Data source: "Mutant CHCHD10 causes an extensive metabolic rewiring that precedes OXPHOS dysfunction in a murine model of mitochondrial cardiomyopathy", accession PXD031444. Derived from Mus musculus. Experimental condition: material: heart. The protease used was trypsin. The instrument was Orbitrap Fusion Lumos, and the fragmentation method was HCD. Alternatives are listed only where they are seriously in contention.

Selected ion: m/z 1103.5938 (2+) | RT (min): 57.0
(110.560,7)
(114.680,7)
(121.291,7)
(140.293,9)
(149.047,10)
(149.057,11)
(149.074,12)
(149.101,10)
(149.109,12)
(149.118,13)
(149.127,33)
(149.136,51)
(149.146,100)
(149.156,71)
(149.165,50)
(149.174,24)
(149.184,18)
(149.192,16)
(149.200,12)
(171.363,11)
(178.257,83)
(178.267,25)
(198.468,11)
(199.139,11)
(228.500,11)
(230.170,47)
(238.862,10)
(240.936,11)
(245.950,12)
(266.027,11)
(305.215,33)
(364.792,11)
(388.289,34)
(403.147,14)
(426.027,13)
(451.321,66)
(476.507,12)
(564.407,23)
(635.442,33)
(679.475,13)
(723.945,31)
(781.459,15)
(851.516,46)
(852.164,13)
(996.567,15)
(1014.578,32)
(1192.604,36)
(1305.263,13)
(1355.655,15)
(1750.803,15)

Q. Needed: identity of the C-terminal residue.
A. That is lysine (K).

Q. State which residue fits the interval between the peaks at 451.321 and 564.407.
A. The residue matching the gap of 113.086 is leucine or isoleucine (L/I), residue mass 113.084.

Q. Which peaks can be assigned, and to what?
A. y(1) +K[TMTpro] = 451.321, y(2) +L = 564.407, y(3) +A = 635.442, y(5) +SE = 851.516, y(6) +Y = 1014.578, y(7)++ +K[TMTpro] = 723.945, y(8)++ +D = 781.459, b(4) = 403.147, b(8) = 1192.604, b(9) +Y = 1355.655, y(6)-H2O = 996.567, whole tag = 305.215

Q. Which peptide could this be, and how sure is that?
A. {"GTEDELDK[TMTpro]YSEALK[TMTpro]": "99%"}

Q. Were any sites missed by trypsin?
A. The peptide has 1, after K8.

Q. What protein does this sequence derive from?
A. Tropomyosin alpha-3 chain (Tpm3, P21107), residues 53 to 66 (other genes whose proteins hold it: 1).